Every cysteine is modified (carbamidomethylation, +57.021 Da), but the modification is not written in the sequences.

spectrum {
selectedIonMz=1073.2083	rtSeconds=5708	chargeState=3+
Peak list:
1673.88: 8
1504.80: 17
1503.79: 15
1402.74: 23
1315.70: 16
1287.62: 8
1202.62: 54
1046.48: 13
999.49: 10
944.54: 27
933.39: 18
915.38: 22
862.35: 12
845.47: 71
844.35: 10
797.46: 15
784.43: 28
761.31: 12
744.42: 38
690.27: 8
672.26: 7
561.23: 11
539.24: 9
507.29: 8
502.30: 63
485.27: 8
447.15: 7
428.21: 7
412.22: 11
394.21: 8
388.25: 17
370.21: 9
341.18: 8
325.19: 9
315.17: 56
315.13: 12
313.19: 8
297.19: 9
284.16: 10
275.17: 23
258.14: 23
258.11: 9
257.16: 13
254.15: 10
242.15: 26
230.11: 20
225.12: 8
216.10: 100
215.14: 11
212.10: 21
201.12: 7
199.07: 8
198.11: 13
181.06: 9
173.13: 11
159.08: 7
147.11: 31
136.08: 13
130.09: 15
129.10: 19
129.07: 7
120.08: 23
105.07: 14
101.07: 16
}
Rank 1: SQVMDEATALQLQEGLTSIEEVTK(+114.03)NLQK (probable, 90%)
Mods: glutarylation on K24 | Formula: C136H229N35O52S | Precursor error: -1.3 ppm | Backbone bonds with an ion: 21 of 27 | Organism: Mus musculus
Ion assignments:
  216.10 b2
  845.47 y6
  502.30 y4
  315.17 b3
  1202.62 y9
  744.42 y5
  147.11 y1
  944.54 y7
  242.15 int LQ
  1402.74 y11
  275.17 y2
  258.14 y2-NH3
  915.38 b9-H2O
  230.11 int QE-CO
  129.10 y1-H2O
  933.39 b9
  1504.80 y12 isotope
  388.25 y3
  101.07 Q immonium
  1315.70 y10
  130.09 y1-NH3
  1503.79 y12
  257.16 y2-H2O
  1046.48 b10
  761.31 b7
  315.13 int QEG
  862.35 b8
  173.13 int SI-CO
  561.23 b5
  215.14 int LT
  844.35 b8-H2O
  258.11 int QE
  370.21 int QLQ
  199.07 b2-NH3
  313.19 int ALQ
  485.27 y4-NH3
  1673.88 y14
  1287.62 b12
  690.27 b6
  201.12 int SI
  672.26 b6-H2O
  428.21 int LQEG
  447.15 int MDEA

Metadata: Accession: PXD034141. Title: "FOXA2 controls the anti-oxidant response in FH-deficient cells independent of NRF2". Biological source: Mus musculus. Experimental condition: strain: Fh1-/- clone 1 cell line; material: cells; genotype: Fh1 knockout; time: 48 hours culture; extract: RIME immunoprecipitation, on-bead tryptic digest. The digestion used trypsin. Instrument: Q Exactive HF; fragmentation: HCD.